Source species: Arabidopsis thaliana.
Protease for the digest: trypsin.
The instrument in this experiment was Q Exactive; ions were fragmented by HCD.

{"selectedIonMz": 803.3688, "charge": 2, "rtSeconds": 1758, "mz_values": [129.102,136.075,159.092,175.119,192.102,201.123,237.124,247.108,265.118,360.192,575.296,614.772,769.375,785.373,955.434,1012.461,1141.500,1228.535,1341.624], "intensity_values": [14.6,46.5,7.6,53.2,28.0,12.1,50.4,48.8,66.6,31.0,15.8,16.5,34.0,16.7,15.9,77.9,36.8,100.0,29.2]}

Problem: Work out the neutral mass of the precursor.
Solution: 1604.723 Da, calculated as (m/z − 1.00728) × 2.

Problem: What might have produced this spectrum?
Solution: YTISEGGEGHRDWV (prob. 99%)

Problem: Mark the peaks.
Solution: immonium Y (136.075) | immonium W (159.092) | internal-IS (201.123) | a2 (237.124) | b2-H2O (247.108) | b2 (265.118) | b3-H2O (360.192) | y4 (575.296) | y11(2+) (614.772) | y6 (769.375) | y8 (955.434) | y9 (1012.461) | y10 (1141.500) | y11 (1228.535) | y12 (1341.624)